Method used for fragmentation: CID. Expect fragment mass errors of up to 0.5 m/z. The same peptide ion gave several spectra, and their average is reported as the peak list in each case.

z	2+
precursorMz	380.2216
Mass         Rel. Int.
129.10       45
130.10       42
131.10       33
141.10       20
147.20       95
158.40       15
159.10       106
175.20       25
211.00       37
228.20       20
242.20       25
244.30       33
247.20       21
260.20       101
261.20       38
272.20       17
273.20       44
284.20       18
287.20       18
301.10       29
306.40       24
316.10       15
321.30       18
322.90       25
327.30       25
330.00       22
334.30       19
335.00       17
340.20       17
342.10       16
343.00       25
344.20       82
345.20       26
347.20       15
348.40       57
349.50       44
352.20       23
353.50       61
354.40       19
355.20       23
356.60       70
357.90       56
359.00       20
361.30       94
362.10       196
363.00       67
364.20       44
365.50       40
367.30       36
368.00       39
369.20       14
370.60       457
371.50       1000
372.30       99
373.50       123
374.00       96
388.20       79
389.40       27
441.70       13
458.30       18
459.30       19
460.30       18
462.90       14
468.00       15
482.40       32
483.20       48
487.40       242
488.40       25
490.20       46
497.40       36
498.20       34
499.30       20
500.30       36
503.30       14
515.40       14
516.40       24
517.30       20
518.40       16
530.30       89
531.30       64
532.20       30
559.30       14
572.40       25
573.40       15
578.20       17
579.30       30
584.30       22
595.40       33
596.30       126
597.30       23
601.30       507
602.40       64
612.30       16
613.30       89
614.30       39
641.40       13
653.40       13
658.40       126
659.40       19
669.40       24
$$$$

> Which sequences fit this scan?
TGNVQIK (confidence 0.99)

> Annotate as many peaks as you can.
y1 (147.20); b2 (159.10); y2 (260.20); b3 (273.20); a4 (344.20); b4-17 (355.20); parent-18^2 (371.50); y3 (388.20); y3 M+1 (389.40); b5-17 (483.20); y4 (487.40); y4 M+1 (488.40); b5 (500.30); b6-18 (595.40); b6-17 (596.30); b6-17 M+1 (597.30); y5 (601.30); y5 M+1 (602.40); b6 (613.30); b6 M+1 (614.30); y6 (658.40); y6 M+1 (659.40)